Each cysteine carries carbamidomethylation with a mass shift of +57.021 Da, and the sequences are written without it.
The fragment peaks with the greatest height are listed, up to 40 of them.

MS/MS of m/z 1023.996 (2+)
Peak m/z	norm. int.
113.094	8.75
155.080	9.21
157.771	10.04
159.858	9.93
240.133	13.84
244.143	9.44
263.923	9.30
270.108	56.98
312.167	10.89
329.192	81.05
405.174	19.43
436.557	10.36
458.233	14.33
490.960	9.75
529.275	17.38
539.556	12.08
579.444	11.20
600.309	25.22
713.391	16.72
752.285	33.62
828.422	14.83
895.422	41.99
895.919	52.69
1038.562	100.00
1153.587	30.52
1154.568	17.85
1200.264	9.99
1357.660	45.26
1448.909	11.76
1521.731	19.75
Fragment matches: 329.192 (y3 +PGR), 458.233 (y4 +E), 529.275 (y5 +A), 600.309 (y6 +A), 713.391 (y7 +L), 828.422 (y8 +D), 1038.562 (y10 +PL), 1153.587 (y11 +D), 1357.660 (y13 +GF), 895.422 (y17++), 312.167 (y3-NH3), 240.133 (b3-H2O), 155.080 (internal-PG), 270.108 (internal-PGD), 895.919 (y17++ isotope)
First choice: GSLPGDYGFDPLDLAAEPGR
Confidence in the match: very high, 99%
Intensity explained: 72%
Cleavages seen: 10 of 19
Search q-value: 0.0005
Precursor neutral mass: 2045.977 Da
Cleavage: one end was not made by the enzyme
Stretches of unproven order: G1-L3, P4-Y7, G8-F9, P11-L12, P18-R20

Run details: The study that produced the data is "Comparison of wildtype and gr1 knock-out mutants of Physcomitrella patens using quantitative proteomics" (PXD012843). Origin (species): Physcomitrium patens. Experimental condition: material: protonema; treatment: low light; mixed genotypes: wild type background (plastid roGFP2 sensor line) and gr1 knockout. Enzyme: trypsin. The mass spectrometer used was Q Exactive, with HCD as the fragmentation method.